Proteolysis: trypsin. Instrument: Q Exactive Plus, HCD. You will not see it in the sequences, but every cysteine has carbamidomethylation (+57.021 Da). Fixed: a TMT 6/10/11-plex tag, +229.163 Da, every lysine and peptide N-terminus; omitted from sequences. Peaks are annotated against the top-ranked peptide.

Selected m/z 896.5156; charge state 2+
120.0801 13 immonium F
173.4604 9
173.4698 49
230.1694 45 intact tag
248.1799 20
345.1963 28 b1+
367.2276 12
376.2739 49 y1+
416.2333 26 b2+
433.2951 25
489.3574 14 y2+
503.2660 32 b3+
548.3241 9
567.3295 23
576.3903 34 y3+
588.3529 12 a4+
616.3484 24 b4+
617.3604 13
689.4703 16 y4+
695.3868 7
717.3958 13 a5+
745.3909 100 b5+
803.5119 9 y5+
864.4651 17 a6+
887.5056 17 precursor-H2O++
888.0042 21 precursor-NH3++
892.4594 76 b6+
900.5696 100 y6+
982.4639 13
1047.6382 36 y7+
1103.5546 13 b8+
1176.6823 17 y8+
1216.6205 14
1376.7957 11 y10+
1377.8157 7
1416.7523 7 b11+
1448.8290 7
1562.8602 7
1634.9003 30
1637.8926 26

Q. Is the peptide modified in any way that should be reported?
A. Negative.

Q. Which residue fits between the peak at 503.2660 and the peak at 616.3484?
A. Measured gap 113.0824 versus residue mass 113.0841: a match to leucine or isoleucine (L/I).

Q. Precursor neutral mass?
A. 1791.017 Da; that is (m/z − 1.00728) times 2.

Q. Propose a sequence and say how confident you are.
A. DASLEFPNLSIK (confidence 0.99)

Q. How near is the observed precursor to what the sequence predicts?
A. Taking 896.5165 as the calculated m/z, the error equals -1.0 ppm.

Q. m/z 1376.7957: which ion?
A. m/z 1376.7957 is identified as y10+, representing the last 10 residues (SLEFPNLSIK), charge 1+.

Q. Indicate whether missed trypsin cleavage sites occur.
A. Missed sites: 0.

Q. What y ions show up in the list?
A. y1, y2, y3, y4, y5, y6, y7, y8 and y10.